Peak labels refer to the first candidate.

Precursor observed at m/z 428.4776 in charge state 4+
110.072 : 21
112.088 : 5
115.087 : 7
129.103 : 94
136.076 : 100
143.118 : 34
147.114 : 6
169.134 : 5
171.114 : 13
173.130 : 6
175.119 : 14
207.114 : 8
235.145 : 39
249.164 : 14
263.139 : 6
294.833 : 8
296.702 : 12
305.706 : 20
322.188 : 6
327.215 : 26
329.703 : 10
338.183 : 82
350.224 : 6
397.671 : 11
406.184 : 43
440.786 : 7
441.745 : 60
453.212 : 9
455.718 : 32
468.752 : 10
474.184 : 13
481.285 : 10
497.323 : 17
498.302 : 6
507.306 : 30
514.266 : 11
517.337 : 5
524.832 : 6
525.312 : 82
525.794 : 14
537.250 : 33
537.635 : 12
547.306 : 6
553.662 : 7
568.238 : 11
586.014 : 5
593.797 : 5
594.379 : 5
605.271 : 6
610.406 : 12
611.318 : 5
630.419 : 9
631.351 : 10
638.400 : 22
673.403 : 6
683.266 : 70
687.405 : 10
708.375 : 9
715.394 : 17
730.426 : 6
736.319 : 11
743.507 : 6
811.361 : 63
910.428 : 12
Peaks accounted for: 175.119 -> y_1 +R, 338.183 -> y_2 +Y, 453.212 -> y_3 +D, 568.238 -> y_4 +D, 683.266 -> y_5 +D, 811.361 -> y_6 +K, 406.184 -> y_6^2+, 910.428 -> y_7 +V, 455.718 -> y_7^2+, 537.250 -> y_8^2+ +Y, 593.797 -> y_9^2+ +L, 514.266 -> y_12^3+ +RPT, 171.114 -> b_2 +GL, 327.215 -> b_3 +R, 525.312 -> b_5 +PT, 638.400 -> b_6 +L, 397.671 -> y_6-NH3^2+, 507.306 -> b_5-H2O, 143.118 -> a_2, 497.323 -> a_5, 610.406 -> a_6, 235.145 -> int. YV-CO, 263.139 -> int. YV, 474.184 -> int. KDDD, 112.088 -> R-NH3 immonium, 136.076 -> Y immonium
Peptide call: GLRPTLYVKDDDYR [0.99]
Elemental formula: C76H119N21O24
Calculated monoisotopic mass: 1709.8737 Da
Error: +4.4 ppm
Share of listed intensity explained: 63%
Cleavages seen: 11 of 13
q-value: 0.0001
Measured neutral mass: 1709.881 Da

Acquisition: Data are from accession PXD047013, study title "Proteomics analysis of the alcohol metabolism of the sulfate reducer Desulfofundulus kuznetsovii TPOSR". Organism: Desulfofundulus sp. TPOSR. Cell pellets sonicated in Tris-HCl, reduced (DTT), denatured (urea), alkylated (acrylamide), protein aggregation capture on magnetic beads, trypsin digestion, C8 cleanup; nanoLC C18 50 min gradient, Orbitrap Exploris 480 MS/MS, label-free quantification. The sample: strain: TPOSR (DSM 110707); genome: GCF_011393055.1; material: cells; treatment: lactate (20 mM) as electron donor; time: mid-exponential phase. Protein cleavage by trypsin. Setup: Orbitrap Exploris 480, HCD.